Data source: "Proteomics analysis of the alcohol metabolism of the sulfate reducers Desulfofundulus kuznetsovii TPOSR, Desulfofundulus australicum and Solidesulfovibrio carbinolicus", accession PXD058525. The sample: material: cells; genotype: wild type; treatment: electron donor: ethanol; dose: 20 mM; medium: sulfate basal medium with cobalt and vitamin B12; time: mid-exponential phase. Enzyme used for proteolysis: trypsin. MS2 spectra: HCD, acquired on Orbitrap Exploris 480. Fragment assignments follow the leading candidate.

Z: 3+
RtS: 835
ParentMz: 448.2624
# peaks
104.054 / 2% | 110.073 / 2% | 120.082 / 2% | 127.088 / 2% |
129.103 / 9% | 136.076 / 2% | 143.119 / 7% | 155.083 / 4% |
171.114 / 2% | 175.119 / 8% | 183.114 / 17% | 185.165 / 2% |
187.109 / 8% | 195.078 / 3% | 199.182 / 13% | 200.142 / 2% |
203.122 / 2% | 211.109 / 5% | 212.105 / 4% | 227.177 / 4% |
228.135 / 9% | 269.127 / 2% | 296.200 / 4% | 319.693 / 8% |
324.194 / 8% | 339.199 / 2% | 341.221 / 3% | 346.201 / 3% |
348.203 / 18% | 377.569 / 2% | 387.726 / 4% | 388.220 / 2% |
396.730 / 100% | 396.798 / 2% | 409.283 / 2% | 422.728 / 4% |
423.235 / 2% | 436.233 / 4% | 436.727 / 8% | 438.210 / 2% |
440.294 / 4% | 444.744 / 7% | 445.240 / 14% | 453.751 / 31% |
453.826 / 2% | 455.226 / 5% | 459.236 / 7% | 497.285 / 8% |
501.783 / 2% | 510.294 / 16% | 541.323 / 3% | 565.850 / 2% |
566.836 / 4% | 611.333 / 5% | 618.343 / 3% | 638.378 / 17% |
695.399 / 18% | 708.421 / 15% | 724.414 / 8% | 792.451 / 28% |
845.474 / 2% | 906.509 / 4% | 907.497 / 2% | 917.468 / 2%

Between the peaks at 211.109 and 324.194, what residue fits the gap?
Spacing 113.085 -> leucine or isoleucine (L/I), residue mass 113.084.

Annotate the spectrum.
110.07 -> immonium H, 127.09 -> internal PG-28, 155.08 -> internal PG, 175.12 -> y1, 183.11 -> a2, 199.18 -> internal II-28, 200.14 -> internal IN-28, 211.11 -> b2, 212.11 -> internal NP, 227.18 -> internal II, 228.14 -> internal IN, 269.13 -> internal NPG, 296.20 -> a3, 319.69 -> y5^2+, 324.19 -> b3, 339.20 -> y6-18^2+, 341.22 -> internal IIN, 348.20 -> y6^2+, 387.73 -> y7-18^2+, 388.22 -> y7-17^2+, 396.73 -> y7^2+, 444.74 -> y8-18^2+, 445.24 -> y8-17^2+, 453.75 -> y8^2+, 501.78 -> y9-17^2+, 510.29 -> y9^2+, 541.32 -> y4, 566.84 -> y10^2+, 618.34 -> internal PGPTHK, 638.38 -> y5, 695.40 -> y6, 792.45 -> y7

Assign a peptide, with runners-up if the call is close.
[-17.0265]-QVIINPGPTHKR
Match probability: 0.99
Other possibilities: none in contention
Likely co-fragmented peptide: GLIRPGGGPA/2 at m/z 447.76, with 171.11 -> b2, 187.11 -> y2, 455.23 -> y6, 611.33 -> y7, 708.42 -> b8, 724.41 -> y8